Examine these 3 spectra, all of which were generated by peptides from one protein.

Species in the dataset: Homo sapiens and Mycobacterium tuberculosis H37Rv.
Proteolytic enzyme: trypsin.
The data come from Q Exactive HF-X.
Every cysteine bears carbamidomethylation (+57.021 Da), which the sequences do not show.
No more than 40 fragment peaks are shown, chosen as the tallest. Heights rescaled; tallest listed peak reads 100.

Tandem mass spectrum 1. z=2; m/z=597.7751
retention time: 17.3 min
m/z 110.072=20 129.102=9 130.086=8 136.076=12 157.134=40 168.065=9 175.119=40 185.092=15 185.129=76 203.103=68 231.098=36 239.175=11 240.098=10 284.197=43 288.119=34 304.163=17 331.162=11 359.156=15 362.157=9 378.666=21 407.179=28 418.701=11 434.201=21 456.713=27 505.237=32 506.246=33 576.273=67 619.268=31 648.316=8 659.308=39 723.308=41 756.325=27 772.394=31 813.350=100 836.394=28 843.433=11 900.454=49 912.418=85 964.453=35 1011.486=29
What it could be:
1) TEGALM[Oxidation]AASGDR [99%]
Marked peaks:
175.119 → y1
203.103 → a2
231.098 → b2
288.119 → b3
331.162 → a4
359.156 → b4
362.157 → y7 2+
418.701 → y8 2+
434.201 → y4
505.237 → y5
576.273 → y6
659.308 → y7-CH4SO
723.308 → y7
772.394 → y8-CH4SO
836.394 → y8
843.433 → y9-CH4SO
900.454 → y10-CH4SO
964.453 → y10
Probably mixed in: ALVVGHADEER [z=2] - b2 185.129, b3 284.197, y2 304.163, y5 619.268, y6 756.325, y7 813.350, y8 912.418, y9 1011.486

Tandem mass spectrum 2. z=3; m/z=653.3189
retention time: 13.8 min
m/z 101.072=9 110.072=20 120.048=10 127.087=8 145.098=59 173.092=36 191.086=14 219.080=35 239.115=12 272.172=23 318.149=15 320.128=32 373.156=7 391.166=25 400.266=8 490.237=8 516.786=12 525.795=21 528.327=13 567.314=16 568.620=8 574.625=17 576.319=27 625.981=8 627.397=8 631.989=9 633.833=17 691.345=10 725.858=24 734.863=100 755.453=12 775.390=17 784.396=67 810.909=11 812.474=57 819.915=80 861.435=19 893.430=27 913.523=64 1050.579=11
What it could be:
1) TAM[Oxidation]AVSDDTHTGGAVQKPR [99%]
Marked peaks:
101.072 → immonium Q
110.072 → immonium H
145.098 → a2
173.092 → b2
191.086 → internal-AM[Oxidation]-CO
219.080 → internal-AM[Oxidation]
239.115 → internal-TH
272.172 → y2
318.149 → internal-M[Oxidation]AV
320.128 → b3
373.156 → b4-H2O
391.166 → b4
400.266 → y3
490.237 → b5
516.786 → y10-H2O 2+
525.795 → y10 2+
528.327 → y4
567.314 → y11-H2O 2+
576.319 → y11 2+
627.397 → y5
631.989 → parent-CH4SO 3+
633.833 → y12 2+
691.345 → y13 2+
725.858 → y14-H2O 2+
734.863 → y14 2+
755.453 → y7
775.390 → y15-H2O 2+
784.396 → y15 2+
810.909 → y16-H2O 2+
812.474 → y8
819.915 → y16 2+
861.435 → y17-CH4SO 2+
893.430 → y17 2+
913.523 → y9
1050.579 → y10

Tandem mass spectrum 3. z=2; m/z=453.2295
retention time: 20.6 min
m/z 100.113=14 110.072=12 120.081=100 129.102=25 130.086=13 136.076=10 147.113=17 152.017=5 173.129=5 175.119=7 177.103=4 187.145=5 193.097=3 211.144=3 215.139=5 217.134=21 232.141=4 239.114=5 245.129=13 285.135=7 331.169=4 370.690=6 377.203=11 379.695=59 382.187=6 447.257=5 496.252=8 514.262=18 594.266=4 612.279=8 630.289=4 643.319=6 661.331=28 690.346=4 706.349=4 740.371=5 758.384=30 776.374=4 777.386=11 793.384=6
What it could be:
1) FPFHTEK [99%]
Marked peaks:
110.072 → immonium H
120.081 → immonium F
129.102 → y1-H2O
130.086 → y1-NH3
147.113 → y1
217.134 → a2
239.114 → internal-HT
245.129 → b2
285.135 → internal-FH
331.169 → y5 2+
370.690 → y6-H2O 2+
377.203 → y3
379.695 → y6 2+
382.187 → internal-PFH
496.252 → y4-H2O
514.262 → y4
612.279 → internal-PFHTE
643.319 → y5-H2O
661.331 → y5
740.371 → y6-H2O
758.384 → y6

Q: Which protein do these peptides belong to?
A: Probable conserved membrane protein (Rv0227c, P96409, Mycobacterium tuberculosis).

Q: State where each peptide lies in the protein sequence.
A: TAMAVSDDTHTGGAVQKPR (119-137), FPFHTEK (159-165), TEGALMAASGDR (345-356).

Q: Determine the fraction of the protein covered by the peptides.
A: 9% of the sequence (38 out of 421 residues).